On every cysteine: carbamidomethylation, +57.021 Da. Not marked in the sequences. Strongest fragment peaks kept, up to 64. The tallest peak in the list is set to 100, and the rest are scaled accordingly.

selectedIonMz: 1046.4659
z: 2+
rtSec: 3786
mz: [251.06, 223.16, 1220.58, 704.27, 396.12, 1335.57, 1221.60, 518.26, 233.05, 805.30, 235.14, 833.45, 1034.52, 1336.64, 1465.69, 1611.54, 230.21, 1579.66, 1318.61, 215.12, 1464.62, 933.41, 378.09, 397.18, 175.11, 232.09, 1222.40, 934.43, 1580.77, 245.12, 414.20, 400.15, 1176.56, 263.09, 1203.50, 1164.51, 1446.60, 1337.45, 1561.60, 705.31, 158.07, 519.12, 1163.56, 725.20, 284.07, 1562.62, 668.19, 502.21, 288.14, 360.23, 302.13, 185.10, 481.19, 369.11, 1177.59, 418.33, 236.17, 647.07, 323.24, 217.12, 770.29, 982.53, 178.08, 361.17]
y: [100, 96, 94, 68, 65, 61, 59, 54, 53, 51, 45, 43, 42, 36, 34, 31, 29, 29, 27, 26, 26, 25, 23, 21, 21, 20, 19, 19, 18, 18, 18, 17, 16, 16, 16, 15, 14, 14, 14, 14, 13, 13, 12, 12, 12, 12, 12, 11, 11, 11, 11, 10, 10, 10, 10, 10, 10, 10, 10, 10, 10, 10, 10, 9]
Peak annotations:
mz,ion
158.07,y1-NH3
175.11,y1
215.12,y2-NH3
223.16,a2
232.09,y2
233.05,b2-H2O
251.06,b2
360.23,y3
396.12,b3-H2O
397.18,b3-H2O M+1
400.15,y4-NH3
414.20,b3
518.26,y5
519.12,y5 M+1
668.19,y12 2+
704.27,y6
705.31,y6 M+1
805.30,y7
933.41,y8
934.43,y8 M+1
1034.52,y9
1163.56,y10
1203.50,y11-NH3
1220.58,y11
1221.60,y11 M+1
1318.61,y12-NH3
1335.57,y12
1336.64,y12 M+1
1446.60,y13-H2O
1464.62,y13
1561.60,y14-H2O
1579.66,y14
1580.77,y14 M+1
Putative peptide: YSYVDEN[Deamidated]GETKTWTGQGR - 90%
PTMs: deamidation on N7
Molecular formula: C90H130N24O34
Error: -0.4 ppm
Share of listed intensity explained: 70%
Protein match: DNA-binding protein H-NS (hns, P0ACG0)
Position in protein: 97-114
Order not shown by the fragments: Y1-S2, T14-G15

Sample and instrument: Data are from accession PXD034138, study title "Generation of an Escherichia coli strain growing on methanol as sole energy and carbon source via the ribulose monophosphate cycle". The biological material was derived from Escherichia coli. Experimental condition: material: cells. Digestion of the proteins employed trypsin. The measurements were made on Orbitrap Fusion Lumos. Fragment masses are of low resolution, good to about 0.5 m/z.